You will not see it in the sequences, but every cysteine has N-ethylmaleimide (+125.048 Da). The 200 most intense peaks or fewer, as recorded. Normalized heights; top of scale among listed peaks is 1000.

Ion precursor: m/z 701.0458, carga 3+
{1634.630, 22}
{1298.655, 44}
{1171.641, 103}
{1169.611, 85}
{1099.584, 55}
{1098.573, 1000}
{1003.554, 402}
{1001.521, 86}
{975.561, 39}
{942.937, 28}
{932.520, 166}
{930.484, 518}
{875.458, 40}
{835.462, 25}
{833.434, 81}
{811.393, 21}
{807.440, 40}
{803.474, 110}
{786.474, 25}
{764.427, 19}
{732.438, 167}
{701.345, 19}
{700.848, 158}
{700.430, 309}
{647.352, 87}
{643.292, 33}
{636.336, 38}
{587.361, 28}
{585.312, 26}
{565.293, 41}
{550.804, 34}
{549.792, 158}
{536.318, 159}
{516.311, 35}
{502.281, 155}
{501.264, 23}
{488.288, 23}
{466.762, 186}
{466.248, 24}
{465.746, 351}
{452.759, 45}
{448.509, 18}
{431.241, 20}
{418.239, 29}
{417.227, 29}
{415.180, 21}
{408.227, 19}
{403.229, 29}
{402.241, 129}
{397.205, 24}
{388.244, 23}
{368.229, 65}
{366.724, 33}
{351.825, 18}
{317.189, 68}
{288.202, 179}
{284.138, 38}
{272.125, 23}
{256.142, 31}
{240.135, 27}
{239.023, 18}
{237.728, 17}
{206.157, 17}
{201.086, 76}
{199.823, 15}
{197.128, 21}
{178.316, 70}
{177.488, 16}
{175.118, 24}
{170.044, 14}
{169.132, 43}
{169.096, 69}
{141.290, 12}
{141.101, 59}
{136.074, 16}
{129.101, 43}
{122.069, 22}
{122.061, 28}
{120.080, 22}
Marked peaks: 175.118 = y1 +R, 288.202 = y2 +L, 403.229 = y3 +D, 516.311 = y4 +I, 647.352 = y5 +M, 833.434 = y6 +W, 930.484 = y7 +P, 465.746 = y7++, 1001.521 = y8 +A, 501.264 = y8++, 1098.573 = y9 +P, 549.792 = y9++, 1169.611 = y10 +A, 585.312 = y10++, 1298.655 = y11 +E, 368.229 = b4, 536.318 = b6 +PA, 317.189 = b7++ +P, 732.438 = b8 +V, 366.724 = b8++, 803.474 = b9 +A, 402.241 = b9++, 932.520 = b10 +E, 466.762 = b10++, 1003.554 = b11 +A, 502.281 = b11++, 550.804 = b12++ +P, 1171.641 = b13 +A, 975.561 = a11, 141.101 = internal PA-CO, 169.096 = internal PA, 169.132 = internal PV-CO, 197.128 = internal PV, 201.086 = internal AE, 240.135 = internal PAA, 256.142 = internal PW-CO, 272.125 = internal AEA, 284.138 = internal PW, 397.205 = internal PVAE, 415.180 = internal PWM, 565.293 = internal PAPVAE, 643.292 = internal PWMID, 466.248 = y7++ isotope, 1099.584 = y9 isotope
Putative peptide: KPAAPAPVAEAPAPWMIDLR
Estimated probability: 99%
Other candidates: none
Cleavages seen: 15 of 19
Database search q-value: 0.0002
Protein: BY PROTMAP: gi|472584903|gb|EMS22478.1| tRNA binding protein [Rhodosporidium toruloides NP11] gi|647400962|emb|CDR46849.1| RHTO0S13e02520g1_1 [Rhodosporidium toruloides] (FGENESH: predicted gene_16.162, A0A0K3CS06)
Protein's organism: Rhodotorula toruloides

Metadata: Species in the dataset: Yarrowia lipolytica and Rhodotorula toruloides. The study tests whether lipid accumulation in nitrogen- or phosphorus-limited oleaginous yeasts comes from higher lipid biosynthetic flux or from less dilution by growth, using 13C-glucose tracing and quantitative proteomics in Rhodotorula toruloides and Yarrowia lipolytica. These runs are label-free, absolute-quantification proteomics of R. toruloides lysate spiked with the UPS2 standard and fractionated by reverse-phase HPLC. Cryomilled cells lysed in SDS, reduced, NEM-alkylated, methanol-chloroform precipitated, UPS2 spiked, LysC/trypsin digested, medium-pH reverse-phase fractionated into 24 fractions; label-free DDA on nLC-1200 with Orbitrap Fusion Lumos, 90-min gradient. Peptides were produced with trypsin as the protease. Tandem mass spectra were obtained by HCD.